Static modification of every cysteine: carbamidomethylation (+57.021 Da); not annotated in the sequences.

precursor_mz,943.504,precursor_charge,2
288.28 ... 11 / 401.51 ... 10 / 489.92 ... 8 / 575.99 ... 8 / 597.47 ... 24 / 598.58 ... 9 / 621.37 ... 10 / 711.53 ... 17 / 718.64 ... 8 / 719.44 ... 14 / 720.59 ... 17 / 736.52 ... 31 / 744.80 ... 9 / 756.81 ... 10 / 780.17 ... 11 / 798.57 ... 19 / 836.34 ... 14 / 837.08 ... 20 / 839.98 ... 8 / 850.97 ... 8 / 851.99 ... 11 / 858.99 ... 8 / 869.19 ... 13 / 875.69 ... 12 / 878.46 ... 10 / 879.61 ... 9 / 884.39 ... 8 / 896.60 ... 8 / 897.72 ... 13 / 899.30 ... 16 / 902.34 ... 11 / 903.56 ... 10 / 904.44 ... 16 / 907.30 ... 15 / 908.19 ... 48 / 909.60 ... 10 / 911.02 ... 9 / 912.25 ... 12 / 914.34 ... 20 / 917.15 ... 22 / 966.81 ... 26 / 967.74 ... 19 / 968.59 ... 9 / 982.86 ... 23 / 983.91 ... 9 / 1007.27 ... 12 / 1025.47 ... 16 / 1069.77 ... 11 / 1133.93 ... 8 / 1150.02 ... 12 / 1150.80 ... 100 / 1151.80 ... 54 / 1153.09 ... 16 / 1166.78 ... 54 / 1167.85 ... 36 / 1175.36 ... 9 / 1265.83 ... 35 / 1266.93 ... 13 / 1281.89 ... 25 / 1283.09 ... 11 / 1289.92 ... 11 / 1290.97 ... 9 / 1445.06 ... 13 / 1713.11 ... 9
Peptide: no reliable match
Observed mass: 1884.993 Da

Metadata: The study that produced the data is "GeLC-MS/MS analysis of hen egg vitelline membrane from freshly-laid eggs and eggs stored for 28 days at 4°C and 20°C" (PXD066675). Sample: Gallus gallus. The study asks how the proteome of the hen egg vitelline membrane changes during 28 days of egg storage at 4 °C and at 20 °C. Membranes from freshly laid eggs and from stored eggs were pooled (six pools of four eggs per condition) and analysed by label-free GeLC-MS/MS in technical triplicate. Sample details: strain: Lohmann Tradition laying hens; material: egg vitelline membrane; time: 28 days storage; treatment: storage at 4 °C. The digest was prepared with trypsin. Run on LTQ Orbitrap Velos. Low-resolution MS/MS; allow 0.5 m/z on fragment masses.